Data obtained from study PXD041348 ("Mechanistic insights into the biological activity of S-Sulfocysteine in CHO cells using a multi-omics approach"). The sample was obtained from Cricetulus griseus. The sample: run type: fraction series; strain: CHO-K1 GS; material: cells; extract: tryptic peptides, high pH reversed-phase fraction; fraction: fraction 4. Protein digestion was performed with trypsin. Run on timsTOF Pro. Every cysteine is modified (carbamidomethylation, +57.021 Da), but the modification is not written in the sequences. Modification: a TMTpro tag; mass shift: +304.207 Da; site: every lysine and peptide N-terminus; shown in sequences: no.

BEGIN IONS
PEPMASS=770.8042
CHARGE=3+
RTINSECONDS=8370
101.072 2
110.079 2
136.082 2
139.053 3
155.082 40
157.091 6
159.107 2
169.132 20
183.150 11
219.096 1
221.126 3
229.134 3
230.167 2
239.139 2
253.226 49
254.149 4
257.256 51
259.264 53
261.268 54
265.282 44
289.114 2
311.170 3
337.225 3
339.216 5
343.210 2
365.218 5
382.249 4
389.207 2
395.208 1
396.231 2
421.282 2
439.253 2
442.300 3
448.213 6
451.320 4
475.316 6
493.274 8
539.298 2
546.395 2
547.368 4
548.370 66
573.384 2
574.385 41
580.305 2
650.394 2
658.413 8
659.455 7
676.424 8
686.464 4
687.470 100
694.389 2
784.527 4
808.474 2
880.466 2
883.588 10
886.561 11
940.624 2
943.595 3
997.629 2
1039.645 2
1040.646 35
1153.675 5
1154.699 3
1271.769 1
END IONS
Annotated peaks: 451.320 = y1 +K | 548.370 = y2 +P | 676.424 = y3 +Q | 886.561 = y5 +PL | 943.595 = y6 +G | 1040.646 = y7 +P | 650.394 = y17+++ | 475.316 = b2 +GL | 574.385 = b3 +V | 687.470 = b4 +L | 784.527 = b5 +P | 883.588 = b6 +V | 940.624 = b7 +G | 997.629 = b8 +G | 658.413 = y3-H2O | 1153.675 = b10-H2O | 546.395 = a3 | 254.149 = internal PVG | 289.114 = internal GGSS | 311.170 = internal PVGG | 365.218 = internal PGPL | 493.274 = internal PGPLQ | 101.072 = Imm-Q
Rank 1: GLVLPVGGSSVPGPLQPK
ID confidence: almost certain
Modifications: only the fixed ones
Formula: C94[13C]14H182N22[15N]4O28
Bond coverage: 14 of 17
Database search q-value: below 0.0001